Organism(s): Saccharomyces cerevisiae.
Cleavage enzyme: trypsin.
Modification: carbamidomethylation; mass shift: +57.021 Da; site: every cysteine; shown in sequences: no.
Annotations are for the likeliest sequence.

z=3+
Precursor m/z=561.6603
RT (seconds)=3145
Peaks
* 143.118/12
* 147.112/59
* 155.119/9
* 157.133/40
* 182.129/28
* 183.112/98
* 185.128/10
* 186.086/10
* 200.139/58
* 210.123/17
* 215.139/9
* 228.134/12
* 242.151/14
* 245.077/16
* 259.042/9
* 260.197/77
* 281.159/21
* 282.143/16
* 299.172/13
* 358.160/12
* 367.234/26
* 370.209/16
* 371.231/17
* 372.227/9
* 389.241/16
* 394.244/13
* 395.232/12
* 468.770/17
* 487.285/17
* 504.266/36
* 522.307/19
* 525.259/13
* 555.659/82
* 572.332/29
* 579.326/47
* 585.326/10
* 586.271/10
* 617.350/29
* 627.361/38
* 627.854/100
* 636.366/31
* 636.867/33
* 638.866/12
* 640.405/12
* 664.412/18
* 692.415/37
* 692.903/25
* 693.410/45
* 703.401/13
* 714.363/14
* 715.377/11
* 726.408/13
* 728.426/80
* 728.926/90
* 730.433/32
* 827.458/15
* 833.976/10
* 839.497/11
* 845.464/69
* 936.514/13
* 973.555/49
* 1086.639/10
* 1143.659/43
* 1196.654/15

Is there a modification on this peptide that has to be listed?
None.

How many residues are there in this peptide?
The peptide is 15 residues long.

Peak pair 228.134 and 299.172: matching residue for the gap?
The step is 71.038; alanine (A) has residue mass 71.037 and matches it.

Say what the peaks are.
y1 = 147.112; y2 = 260.197; y3 = 389.241; y4 = 504.266; y5 = 617.350; y6 = 730.433; y7 = 845.464; y8 = 973.555; y8++ = 487.285; y9 = 1086.639; y10 = 1143.659; y10++ = 572.332; y11++ = 636.366; y12++ = 692.903; y13++ = 728.426; b2 = 228.134; b3 = 299.172; y3-H2O = 371.231; y7-H2O = 827.458; y11-H2O++ = 627.361; y11-NH3++ = 627.854; b2-H2O = 210.123; b3-H2O = 281.159; b3-NH3 = 282.143; b4-H2O = 394.244; b4-NH3 = 395.232; b5-H2O = 522.307; b6-H2O = 579.326; b7-H2O = 692.415; b9-NH3 = 936.514; b12-H2O++ = 638.866; a2 = 200.139; precursor-H2O+++ = 555.659; int. AI-CO = 157.133; int. AI = 185.128; int. QG = 186.086; int. IQ = 242.151; int. DE = 245.077; int. IDE = 358.160; int. AIQG = 370.209; y11++ M+1 = 636.867; y13++ M+1 = 728.926

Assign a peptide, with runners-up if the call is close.
- QVAIQGIKDLIDEIK, high

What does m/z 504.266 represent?
m/z 504.266 = y4; the last 4 residues (DEIK), charge 1+.

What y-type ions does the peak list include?
y1, y2, y3, y4, y5, y6, y7, y8, y9, y10, y11, y12 and y13.